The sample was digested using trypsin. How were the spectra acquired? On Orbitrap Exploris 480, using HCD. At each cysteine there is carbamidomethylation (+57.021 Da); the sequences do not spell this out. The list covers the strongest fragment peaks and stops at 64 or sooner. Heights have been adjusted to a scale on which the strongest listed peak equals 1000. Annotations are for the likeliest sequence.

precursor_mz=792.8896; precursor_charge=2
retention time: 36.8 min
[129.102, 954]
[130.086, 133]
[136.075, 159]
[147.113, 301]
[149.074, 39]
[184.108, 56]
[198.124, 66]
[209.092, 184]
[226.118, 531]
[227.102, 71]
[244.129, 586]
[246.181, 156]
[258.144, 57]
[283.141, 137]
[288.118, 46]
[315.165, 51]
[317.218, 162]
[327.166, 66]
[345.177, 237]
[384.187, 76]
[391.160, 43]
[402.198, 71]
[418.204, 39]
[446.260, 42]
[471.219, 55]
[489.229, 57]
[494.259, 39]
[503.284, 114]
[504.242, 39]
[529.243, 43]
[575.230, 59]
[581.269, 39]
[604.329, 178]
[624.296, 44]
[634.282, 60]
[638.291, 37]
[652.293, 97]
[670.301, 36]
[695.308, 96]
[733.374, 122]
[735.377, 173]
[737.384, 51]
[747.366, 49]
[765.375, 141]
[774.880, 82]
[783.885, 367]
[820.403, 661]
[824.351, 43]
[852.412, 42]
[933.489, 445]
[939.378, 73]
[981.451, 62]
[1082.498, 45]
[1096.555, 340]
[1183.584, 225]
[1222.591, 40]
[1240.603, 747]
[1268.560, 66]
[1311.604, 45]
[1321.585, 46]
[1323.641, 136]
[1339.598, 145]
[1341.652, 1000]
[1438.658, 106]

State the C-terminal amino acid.
Lysine [K].

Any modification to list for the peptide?
None to report.

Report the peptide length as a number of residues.
Its length is 15 residues.

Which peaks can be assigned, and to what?
mz,ion
147.113,y1 +K
246.181,y2 +V
317.218,y3 +A
446.260,y4 +E
503.284,y5 +G
604.329,y6 +T
733.374,y7 +E
820.403,y8 +S
933.489,y9 +L
1096.555,y10 +Y
1183.584,y11 +S
1240.603,y12 +G
1341.652,y13 +T
735.377,y14++ +K
244.129,b2 +DK
345.177,b3 +T
402.198,b4 +G
489.229,b5 +S
652.293,b6 +Y
765.375,b7 +L
852.412,b8 +S
981.451,b9 +E
1082.498,b10 +T
1268.560,b12 +GE
1339.598,b13 +A
670.301,b13++
1438.658,b14 +V
129.102,y1-H2O
130.086,y1-NH3
1222.591,y12-H2O
1323.641,y13-H2O
226.118,b2-H2O
227.102,b2-NH3
327.166,b3-H2O
384.187,b4-H2O
471.219,b5-H2O
634.282,b6-H2O
747.366,b7-H2O
1321.585,b13-H2O
624.296,a6
737.384,a7
1311.604,a13
783.885,precursor-H2O++
288.118,internal ETG
136.075,immonium Y

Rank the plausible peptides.
DKTGSYLSETGEAVK [almost certain]
Probably mixed in: LPGHHDQSGQSQGMGMGTTTGYDEGGYGGER, charge 4, m/z 792.58; its peaks: y4 418.204, y5 581.269, y6 638.291, y7 695.308, y8 824.351, y9 939.378